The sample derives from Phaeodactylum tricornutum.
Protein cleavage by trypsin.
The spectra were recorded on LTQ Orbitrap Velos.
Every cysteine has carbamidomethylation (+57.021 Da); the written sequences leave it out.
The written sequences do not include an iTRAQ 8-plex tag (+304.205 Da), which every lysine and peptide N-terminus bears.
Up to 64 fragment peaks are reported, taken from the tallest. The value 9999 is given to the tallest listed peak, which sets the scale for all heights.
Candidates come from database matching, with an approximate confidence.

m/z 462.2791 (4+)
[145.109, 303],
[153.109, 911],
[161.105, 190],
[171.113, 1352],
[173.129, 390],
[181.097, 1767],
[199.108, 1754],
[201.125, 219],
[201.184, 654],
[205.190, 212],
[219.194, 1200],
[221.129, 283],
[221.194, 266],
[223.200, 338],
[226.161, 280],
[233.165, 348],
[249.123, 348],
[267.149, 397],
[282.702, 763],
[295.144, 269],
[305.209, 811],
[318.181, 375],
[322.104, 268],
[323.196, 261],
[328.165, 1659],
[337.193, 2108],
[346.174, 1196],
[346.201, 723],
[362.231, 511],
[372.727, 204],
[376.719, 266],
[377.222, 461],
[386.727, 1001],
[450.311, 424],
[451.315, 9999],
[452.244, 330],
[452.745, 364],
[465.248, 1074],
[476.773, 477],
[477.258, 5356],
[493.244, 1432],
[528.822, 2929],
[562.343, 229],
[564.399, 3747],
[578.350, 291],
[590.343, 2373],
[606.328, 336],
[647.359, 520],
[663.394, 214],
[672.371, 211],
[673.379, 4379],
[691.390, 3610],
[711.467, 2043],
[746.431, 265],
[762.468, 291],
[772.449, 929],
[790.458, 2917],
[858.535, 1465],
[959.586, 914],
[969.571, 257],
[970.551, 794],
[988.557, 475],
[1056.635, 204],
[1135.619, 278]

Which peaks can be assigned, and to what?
[(451.315, "y1+ +K"), (226.161, "y1++"), (564.399, "y2+ +L"), (282.702, "y2++"), (711.467, "y3+ +F"), (858.535, "y4+ +F"), (959.586, "y5+ +T"), (1056.635, "y6+ +P"), (528.822, "y6++"), (578.350, "y7++ +V"), (362.231, "b1+ +G"), (477.258, "b2+ +D"), (590.343, "b3+ +L"), (691.390, "b4+ +T"), (790.458, "b5+ +V"), (988.557, "b7+ +PT"), (1135.619, "b8+ +F"), (673.379, "b4-H2O+"), (772.449, "b5-H2O+"), (970.551, "b7-H2O+"), (562.343, "a3+"), (663.394, "a4+"), (171.113, "int(PT-CO)"), (181.097, "int(PT-H2O)"), (199.108, "int(PT)"), (221.129, "int(TF-CO)"), (249.123, "int(TF)"), (267.149, "int(FF-CO)"), (295.144, "int(FF)"), (328.165, "int(PTF-H2O)"), (346.174, "int(PTF)"), (493.244, "int(PTFF)"), (606.328, "int(PTFFL)"), (305.209, "cleaved tag")]

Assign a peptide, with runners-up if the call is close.
GDLTVPTFFLK
Estimated confidence: 0.99

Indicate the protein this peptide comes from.
NADPH-dependent FMN reductase-like domain-containing protein (PTTT1_LOCUS40411, A0A8J9SDT2), residues 143 to 153.

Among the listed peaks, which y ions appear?
y1, y2, y3, y4, y5, y6 and y7.

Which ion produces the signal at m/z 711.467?
m/z 711.467 is y3+: the last 3 residues (FLK), charge 1+.